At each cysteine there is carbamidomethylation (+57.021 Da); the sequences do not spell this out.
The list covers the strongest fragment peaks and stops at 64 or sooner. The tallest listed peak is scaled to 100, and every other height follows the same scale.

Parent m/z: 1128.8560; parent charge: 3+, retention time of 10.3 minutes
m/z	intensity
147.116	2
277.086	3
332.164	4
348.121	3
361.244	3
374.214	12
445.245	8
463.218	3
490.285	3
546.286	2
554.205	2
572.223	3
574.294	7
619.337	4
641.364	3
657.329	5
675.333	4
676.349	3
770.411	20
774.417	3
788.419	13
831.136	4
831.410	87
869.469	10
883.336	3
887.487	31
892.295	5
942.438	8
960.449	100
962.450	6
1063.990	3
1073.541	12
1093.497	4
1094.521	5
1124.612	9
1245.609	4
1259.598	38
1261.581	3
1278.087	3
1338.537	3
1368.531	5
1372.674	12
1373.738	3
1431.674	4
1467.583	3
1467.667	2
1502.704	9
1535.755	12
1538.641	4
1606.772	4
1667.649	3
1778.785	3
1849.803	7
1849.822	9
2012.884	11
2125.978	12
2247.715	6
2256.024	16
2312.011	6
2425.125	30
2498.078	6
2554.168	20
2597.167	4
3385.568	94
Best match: ALM(+15.99)IETIVDQDDAAM(+15.99)EAYLEGIEPDEETIK (prob. 0.99)
Mods: oxidation on M3 and oxidation on M15
Elemental formula: C144H230N32O57S2
Precursor error: -1.8 ppm
Bonds covered: 20 of 29
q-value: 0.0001
Observed mass: 3383.546 Da
Stretches of unproven order: A1-M3, D9-D11, D12-A13, M15-E16, E20-G21, P24-D25, T28-I29
Matched peaks: 147.116: y1, 277.086: M(+15.99)E internal, 332.164: b3, 348.121: AM(+15.99)E internal, 361.244: y3, 445.245: b4, 463.218: YLEG internal, 490.285: y4, 572.223: PDEET internal, 574.294: b5, 619.337: y5, 657.329: b6-H2O, 675.333: b6, 770.411: b7-H2O, 788.419: b7, 831.410: y7, 869.469: b8-H2O, 887.487: b8, 942.438: y8-H2O, 960.449: y8, 1073.541: y9, 1245.609: b11, 1259.598: y11, 1372.674: y12, 1431.674: b13, 1502.704: b14, 1535.755: y13, 1606.772: y14, 1778.785: b16, 1849.822: b17, 2012.884: b18, 2125.978: b19, 2312.011: b21, 2425.125: b22, 2498.078: y22, 2554.168: b23, 2597.167: y23

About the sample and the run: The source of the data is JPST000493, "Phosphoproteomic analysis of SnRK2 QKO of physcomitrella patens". Conditions of this sample: organism: Physcomitrella patens. Enzyme used for proteolysis: trypsin. Spectra were acquired on TripleTOF 5600.